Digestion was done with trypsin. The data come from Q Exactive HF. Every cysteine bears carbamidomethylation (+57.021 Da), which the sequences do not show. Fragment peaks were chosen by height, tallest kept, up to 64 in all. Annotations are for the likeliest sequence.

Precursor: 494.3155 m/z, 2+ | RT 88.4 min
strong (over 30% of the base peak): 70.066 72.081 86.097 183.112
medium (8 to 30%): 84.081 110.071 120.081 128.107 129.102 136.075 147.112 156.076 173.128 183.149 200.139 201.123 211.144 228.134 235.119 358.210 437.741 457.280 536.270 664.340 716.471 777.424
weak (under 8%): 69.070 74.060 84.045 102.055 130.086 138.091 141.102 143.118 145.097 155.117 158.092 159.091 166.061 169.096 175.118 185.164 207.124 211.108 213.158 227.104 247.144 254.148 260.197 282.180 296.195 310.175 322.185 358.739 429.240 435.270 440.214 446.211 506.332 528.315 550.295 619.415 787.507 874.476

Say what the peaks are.
147.112 (y1), 260.197 (y2), 506.332 (y4), 619.415 (y5), 716.471 (y6), 358.739 (y6^2), 787.507 (y7), 201.123 (b2), 129.102 (y1-H2O), 130.086 (y1-NH3), 183.112 (b2-H2O), 254.148 (b3-H2O), 173.128 (a2), 141.102 (internal-AP-CO), 169.096 (internal-AP), 183.149 (internal-PL-CO), 185.164 (internal-VL-CO), 211.144 (internal-PL), 213.158 (internal-VL), 247.144 (internal-FV), 282.180 (internal-APL), 358.210 (internal-PLF), 457.280 (internal-PLFV), 70.066 (immonium P), 72.081 (immonium V), 74.060 (immonium T), 84.081 (immonium K-NH3), 86.097 (immonium L/I), 120.081 (immonium F)

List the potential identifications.
- VTAPLFVLK	confident, 99%

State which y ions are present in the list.
y1, y2, y4, y5, y6 and y7.

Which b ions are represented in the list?
b2.

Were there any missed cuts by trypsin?
No missed sites.